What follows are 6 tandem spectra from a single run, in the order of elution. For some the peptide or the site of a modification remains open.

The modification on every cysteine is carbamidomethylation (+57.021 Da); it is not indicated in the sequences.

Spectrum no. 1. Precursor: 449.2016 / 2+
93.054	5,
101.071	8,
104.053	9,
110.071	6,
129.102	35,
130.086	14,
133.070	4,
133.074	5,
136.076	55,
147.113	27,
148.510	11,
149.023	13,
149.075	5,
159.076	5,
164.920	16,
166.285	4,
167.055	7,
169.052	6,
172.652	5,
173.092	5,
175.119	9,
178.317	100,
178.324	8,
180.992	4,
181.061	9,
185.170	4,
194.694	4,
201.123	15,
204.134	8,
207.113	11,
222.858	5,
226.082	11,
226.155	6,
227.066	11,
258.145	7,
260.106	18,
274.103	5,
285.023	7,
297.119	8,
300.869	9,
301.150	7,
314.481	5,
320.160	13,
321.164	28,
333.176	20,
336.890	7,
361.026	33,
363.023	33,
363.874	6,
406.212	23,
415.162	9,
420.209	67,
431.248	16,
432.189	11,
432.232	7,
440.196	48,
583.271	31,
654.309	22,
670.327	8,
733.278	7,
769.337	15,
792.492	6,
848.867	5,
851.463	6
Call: QDAYSGEK
Assignment confidence: 0.99
Annotation:
93.054	5 (none),
101.071	8 (a1),
104.053	9 (none),
110.071	6 (none),
129.102	35 (y1-H2O),
130.086	14 (y1-NH3),
133.070	4 (none),
133.074	5 (none),
136.076	55 (imm. Y),
147.113	27 (y1),
148.510	11 (none),
149.023	13 (none),
149.075	5 (none),
159.076	5 (none),
164.920	16 (none),
166.285	4 (none),
167.055	7 (none),
169.052	6 (none),
172.652	5 (none),
173.092	5 (none),
175.119	9 (none),
178.317	100 (none),
178.324	8 (none),
180.992	4 (none),
181.061	9 (none),
185.170	4 (none),
194.694	4 (none),
201.123	15 (none),
204.134	8 (none),
207.113	11 (none),
222.858	5 (none),
226.082	11 (b2-H2O),
226.155	6 (none),
227.066	11 (b2-NH3),
258.145	7 (y2-H2O),
260.106	18 (none),
274.103	5 (internal SGE),
285.023	7 (none),
297.119	8 (b3-H2O),
300.869	9 (none),
301.150	7 (none),
314.481	5 (none),
320.160	13 (none),
321.164	28 (none),
333.176	20 (y3),
336.890	7 (none),
361.026	33 (none),
363.023	33 (none),
363.874	6 (none),
406.212	23 (none),
415.162	9 (none),
420.209	67 (y4),
431.248	16 (none),
432.189	11 (none),
432.232	7 (none),
440.196	48 (parent-H2O²⁺),
583.271	31 (y5),
654.309	22 (y6),
670.327	8 (none),
733.278	7 (b7-H2O),
769.337	15 (y7),
792.492	6 (none),
848.867	5 (none),
851.463	6 (none)

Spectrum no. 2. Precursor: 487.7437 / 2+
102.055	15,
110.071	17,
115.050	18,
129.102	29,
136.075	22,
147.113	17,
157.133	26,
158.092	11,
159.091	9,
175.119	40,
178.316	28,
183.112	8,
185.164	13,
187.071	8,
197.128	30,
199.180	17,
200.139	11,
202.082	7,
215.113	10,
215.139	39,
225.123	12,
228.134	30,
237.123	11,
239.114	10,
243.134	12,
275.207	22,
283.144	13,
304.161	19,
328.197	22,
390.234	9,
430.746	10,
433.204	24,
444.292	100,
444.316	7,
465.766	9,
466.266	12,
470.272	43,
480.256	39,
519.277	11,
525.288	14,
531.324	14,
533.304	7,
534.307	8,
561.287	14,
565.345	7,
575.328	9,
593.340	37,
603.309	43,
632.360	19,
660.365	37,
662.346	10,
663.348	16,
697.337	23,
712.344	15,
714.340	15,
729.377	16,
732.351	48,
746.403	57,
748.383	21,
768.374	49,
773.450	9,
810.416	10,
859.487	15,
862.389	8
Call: EIEGLEER
Assignment confidence: 0.80
Annotation:
102.055	15 (a1),
110.071	17 (none),
115.050	18 (none),
129.102	29 (none),
136.075	22 (none),
147.113	17 (none),
157.133	26 (none),
158.092	11 (y1-NH3),
159.091	9 (none),
175.119	40 (y1),
178.316	28 (none),
183.112	8 (none),
185.164	13 (none),
187.071	8 (none),
197.128	30 (none),
199.180	17 (none),
200.139	11 (none),
202.082	7 (none),
215.113	10 (none),
215.139	39 (a2),
225.123	12 (b2-H2O),
228.134	30 (none),
237.123	11 (none),
239.114	10 (none),
243.134	12 (b2),
275.207	22 (none),
283.144	13 (none),
304.161	19 (y2),
328.197	22 (none),
390.234	9 (none),
430.746	10 (none),
433.204	24 (y3),
444.292	100 (none),
444.316	7 (none),
465.766	9 (none),
466.266	12 (none),
470.272	43 (none),
480.256	39 (none),
519.277	11 (none),
525.288	14 (none),
531.324	14 (none),
533.304	7 (none),
534.307	8 (none),
561.287	14 (none),
565.345	7 (none),
575.328	9 (none),
593.340	37 (none),
603.309	43 (y5),
632.360	19 (none),
660.365	37 (none),
662.346	10 (none),
663.348	16 (none),
697.337	23 (none),
712.344	15 (none),
714.340	15 (y6-H2O),
729.377	16 (none),
732.351	48 (y6),
746.403	57 (none),
748.383	21 (none),
768.374	49 (none),
773.450	9 (none),
810.416	10 (none),
859.487	15 (none),
862.389	8 (none)

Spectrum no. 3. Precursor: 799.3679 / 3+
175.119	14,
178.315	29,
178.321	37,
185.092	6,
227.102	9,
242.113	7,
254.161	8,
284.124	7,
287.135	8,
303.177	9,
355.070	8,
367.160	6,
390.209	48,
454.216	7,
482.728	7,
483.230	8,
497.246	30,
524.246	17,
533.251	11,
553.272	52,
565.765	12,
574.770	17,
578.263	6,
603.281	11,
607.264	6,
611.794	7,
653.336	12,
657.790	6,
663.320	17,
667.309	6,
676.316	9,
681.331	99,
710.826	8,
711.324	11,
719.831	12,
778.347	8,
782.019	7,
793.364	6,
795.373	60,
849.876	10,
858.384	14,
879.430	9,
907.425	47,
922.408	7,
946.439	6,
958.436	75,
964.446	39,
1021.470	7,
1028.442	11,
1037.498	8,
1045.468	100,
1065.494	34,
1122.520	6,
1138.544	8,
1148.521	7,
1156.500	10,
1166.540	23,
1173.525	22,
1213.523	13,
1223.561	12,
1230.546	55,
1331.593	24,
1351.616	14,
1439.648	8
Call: none found

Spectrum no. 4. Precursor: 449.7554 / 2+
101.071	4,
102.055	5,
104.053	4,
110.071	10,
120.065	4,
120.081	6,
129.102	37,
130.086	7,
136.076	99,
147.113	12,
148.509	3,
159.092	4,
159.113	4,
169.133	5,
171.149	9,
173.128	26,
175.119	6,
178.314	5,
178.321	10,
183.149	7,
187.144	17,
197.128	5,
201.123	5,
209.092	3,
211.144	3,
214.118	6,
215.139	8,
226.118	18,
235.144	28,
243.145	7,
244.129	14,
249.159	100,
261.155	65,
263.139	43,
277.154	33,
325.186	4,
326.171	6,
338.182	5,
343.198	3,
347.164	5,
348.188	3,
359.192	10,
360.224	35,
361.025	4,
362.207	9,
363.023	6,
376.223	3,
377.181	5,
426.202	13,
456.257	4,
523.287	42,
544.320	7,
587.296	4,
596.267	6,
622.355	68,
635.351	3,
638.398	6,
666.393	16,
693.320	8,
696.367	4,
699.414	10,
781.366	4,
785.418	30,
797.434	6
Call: LYTFINK
Assignment confidence: 0.25
Other candidates: IYTFINK (confidence 0.25)
Annotation under the best match:
101.071	4 (none),
102.055	5 (none),
104.053	4 (none),
110.071	10 (none),
120.065	4 (none),
120.081	6 (imm. F),
129.102	37 (y1-H2O),
130.086	7 (y1-NH3),
136.076	99 (imm. Y),
147.113	12 (y1),
148.509	3 (none),
159.092	4 (none),
159.113	4 (none),
169.133	5 (none),
171.149	9 (none),
173.128	26 (none),
175.119	6 (none),
178.314	5 (none),
178.321	10 (none),
183.149	7 (none),
187.144	17 (none),
197.128	5 (none),
201.123	5 (none),
209.092	3 (none),
211.144	3 (none),
214.118	6 (none),
215.139	8 (none),
226.118	18 (none),
235.144	28 (none),
243.145	7 (y2-H2O),
244.129	14 (y2-NH3),
249.159	100 (a2),
261.155	65 (y2),
263.139	43 (none),
277.154	33 (b2),
325.186	4 (none),
326.171	6 (none),
338.182	5 (none),
343.198	3 (none),
347.164	5 (none),
348.188	3 (none),
359.192	10 (none),
360.224	35 (none),
361.025	4 (none),
362.207	9 (internal TFI),
363.023	6 (none),
376.223	3 (none),
377.181	5 (none),
426.202	13 (none),
456.257	4 (none),
523.287	42 (none),
544.320	7 (none),
587.296	4 (none),
596.267	6 (none),
622.355	68 (y5),
635.351	3 (none),
638.398	6 (none),
666.393	16 (none),
693.320	8 (none),
696.367	4 (none),
699.414	10 (none),
781.366	4 (none),
785.418	30 (y6),
797.434	6 (none)

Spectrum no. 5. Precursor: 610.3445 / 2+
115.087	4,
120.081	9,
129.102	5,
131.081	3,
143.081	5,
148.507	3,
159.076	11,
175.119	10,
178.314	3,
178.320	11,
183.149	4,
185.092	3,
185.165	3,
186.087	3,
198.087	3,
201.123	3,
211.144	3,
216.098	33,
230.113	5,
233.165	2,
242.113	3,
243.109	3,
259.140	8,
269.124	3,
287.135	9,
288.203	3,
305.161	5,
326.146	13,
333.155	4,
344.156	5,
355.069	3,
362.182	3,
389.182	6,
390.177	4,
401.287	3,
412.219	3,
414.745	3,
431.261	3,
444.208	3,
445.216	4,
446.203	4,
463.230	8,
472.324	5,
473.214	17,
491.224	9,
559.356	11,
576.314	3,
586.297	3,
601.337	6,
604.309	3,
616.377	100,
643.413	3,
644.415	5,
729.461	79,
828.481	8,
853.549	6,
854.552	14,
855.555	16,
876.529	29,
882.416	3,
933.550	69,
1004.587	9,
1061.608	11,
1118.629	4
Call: ATGGGFLGLAISR
Assignment confidence: 0.75
Annotation:
115.087	4 (none),
120.081	9 (imm. F),
129.102	5 (none),
131.081	3 (internal TG-CO),
143.081	5 (none),
148.507	3 (none),
159.076	11 (internal TG),
175.119	10 (y1),
178.314	3 (none),
178.320	11 (none),
183.149	4 (none),
185.092	3 (none),
185.165	3 (none),
186.087	3 (none),
198.087	3 (internal TGG-H2O),
201.123	3 (internal IS),
211.144	3 (none),
216.098	33 (internal TGG),
230.113	5 (b3),
233.165	2 (none),
242.113	3 (none),
243.109	3 (none),
259.140	8 (a4),
269.124	3 (b4-H2O),
287.135	9 (b4),
288.203	3 (none),
305.161	5 (none),
326.146	13 (b5-H2O),
333.155	4 (none),
344.156	5 (b5),
355.069	3 (none),
362.182	3 (none),
389.182	6 (none),
390.177	4 (none),
401.287	3 (none),
412.219	3 (none),
414.745	3 (none),
431.261	3 (internal FLGL),
444.208	3 (none),
445.216	4 (none),
446.203	4 (none),
463.230	8 (a6),
472.324	5 (none),
473.214	17 (b6-H2O),
491.224	9 (b6),
559.356	11 (y5),
576.314	3 (a7),
586.297	3 (b7-H2O),
601.337	6 (parent-H2O²⁺),
604.309	3 (b7),
616.377	100 (y6),
643.413	3 (none),
644.415	5 (none),
729.461	79 (y7),
828.481	8 (none),
853.549	6 (none),
854.552	14 (none),
855.555	16 (none),
876.529	29 (y8),
882.416	3 (none),
933.550	69 (y9),
1004.587	9 (none),
1061.608	11 (none),
1118.629	4 (none)

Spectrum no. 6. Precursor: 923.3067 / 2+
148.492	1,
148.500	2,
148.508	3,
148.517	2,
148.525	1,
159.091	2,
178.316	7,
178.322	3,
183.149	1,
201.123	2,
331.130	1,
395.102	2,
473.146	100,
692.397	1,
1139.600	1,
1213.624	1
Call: no reliable match

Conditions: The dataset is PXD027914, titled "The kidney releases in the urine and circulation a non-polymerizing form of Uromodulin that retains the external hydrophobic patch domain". The sample: organism: Homo sapiens; method: Orbitrap Fusion Lumos, trypsin digest, EThcD. Digestion was done with trypsin. Which fragmentation method? HCD.